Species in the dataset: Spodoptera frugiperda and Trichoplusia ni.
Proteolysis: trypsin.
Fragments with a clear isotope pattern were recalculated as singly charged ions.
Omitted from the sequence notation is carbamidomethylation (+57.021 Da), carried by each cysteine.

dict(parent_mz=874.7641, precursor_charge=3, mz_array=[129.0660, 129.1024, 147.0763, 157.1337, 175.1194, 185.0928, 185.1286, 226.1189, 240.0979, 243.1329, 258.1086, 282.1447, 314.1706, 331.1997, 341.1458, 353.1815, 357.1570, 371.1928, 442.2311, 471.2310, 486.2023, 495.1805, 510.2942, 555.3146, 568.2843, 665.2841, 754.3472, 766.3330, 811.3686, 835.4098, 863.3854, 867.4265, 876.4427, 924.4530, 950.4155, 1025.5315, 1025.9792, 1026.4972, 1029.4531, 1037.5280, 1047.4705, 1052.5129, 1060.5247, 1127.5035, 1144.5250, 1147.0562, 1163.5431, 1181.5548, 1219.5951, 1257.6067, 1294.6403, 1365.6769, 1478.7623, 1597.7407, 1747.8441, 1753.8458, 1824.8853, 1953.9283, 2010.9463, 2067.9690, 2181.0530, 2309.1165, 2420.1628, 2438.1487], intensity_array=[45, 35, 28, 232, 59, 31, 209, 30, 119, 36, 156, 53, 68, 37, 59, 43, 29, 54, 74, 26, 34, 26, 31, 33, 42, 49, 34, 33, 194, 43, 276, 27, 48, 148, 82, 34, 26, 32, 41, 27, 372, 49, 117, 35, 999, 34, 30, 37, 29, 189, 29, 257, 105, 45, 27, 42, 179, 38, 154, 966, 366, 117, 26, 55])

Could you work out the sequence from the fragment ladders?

From precursor m/z 874.7641 and charge 3+, the neutral mass comes to 2621.270 Da.

Beginning at water plus a proton (19.018), read the y ions from the C-terminus:
y1 175.1194: +156.1016 = R
y3 495.1805: +320.0611 = a gap consistent with C(+57.02) + C(+57.02)
y5 665.2841: +170.1036 = a mass that would fit A + V, or G + L/I
y6 766.3330: +101.0489 = T
y7 863.3854: +97.0524 = P
y8 950.4155: +87.0301 = S
y9 1047.4705: +97.0550 = P
y10 1144.5250: +97.0545 = P
y11 1257.6067: +113.0817 = L/I
y 1597.7407: +340.1340 = an unassigned stretch
y 1753.8458: +156.1051 = R
y 1824.8853: +71.0395 = A
y 1953.9283: +129.0430 = E
y 2010.9463: +57.0180 = G
y 2067.9690: +57.0227 = G
y 2181.0530: +113.0840 = L/I
y 2309.1165: +128.0635 = Q
y 2438.1487: +129.0322 = E
Gap between the last y ion and the whole peptide (MH+): 184.13 = a mass that would fit A + L/I

The b-ion series, read from the N-terminus, with a start of 1.007 (one proton):
b2 185.1286: +184.1213 = a mass that would fit A + L/I
b3 314.1706: +129.0420 = E
b4 442.2311: +128.0605 = Q
b5 555.3146: +113.0835 = L/I
b 1025.5315: +470.2169 = an unassigned stretch
b 1365.6769: +340.1454 = an unassigned stretch
b 1478.7623: +113.0854 = L/I

Reading, N- to C-terminus: [gap 184.1213]EQLGGEAR[gap 340.1454]LPPSPT[gap 170.1036][gap 320.0611]R (unresolved stretches are given as masses). Any L could be I.

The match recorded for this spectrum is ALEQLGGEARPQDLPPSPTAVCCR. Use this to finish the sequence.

AL accounts for the 184.1213 gap (calc. 184.121).
PQD accounts for the 340.1454 gap (calc. 340.138).
AV accounts for the 170.1036 gap (calc. 170.106).
C[Carbamidomethyl]C[Carbamidomethyl] accounts for the 320.0611 gap (calc. 320.061).
Its calculated mass is 2621.269 Da, and the precursor gives 2621.270.

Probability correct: 0.99
Ion assignments: 157.1337 [a2], 175.1194 [y1], 185.0928 [int(PS)], 185.1286 [b2], 226.1189 [int(PQ)], 240.0979 [int(EQ-H2O)], 243.1329 [int(LE)], 258.1086 [int(EQ)], 282.1447 [int(PPS)], 314.1706 [b3], 341.1458 [int(PQD)], 353.1815 [int(LEQ-H2O)], 371.1928 [int(LEQ)], 442.2311 [b4], 495.1805 [y3], 555.3146 [b5], 665.2841 [y5], 766.3330 [y6], 863.3854 [y7], 950.4155 [y8], 1025.5315 [b10], 1025.9792 [y19-NH3^2], 1029.4531 [y9-H2O], 1047.4705 [y9], 1127.5035 [y10-NH3], 1144.5250 [y10], 1257.6067 [y11], 1365.6769 [b13], 1478.7623 [b14], 1597.7407 [y14], 1753.8458 [y15], 1824.8853 [y16], 1953.9283 [y17], 2010.9463 [y18], 2067.9690 [y19], 2181.0530 [y20], 2309.1165 [y21], 2420.1628 [y22-H2O], 2438.1487 [y22]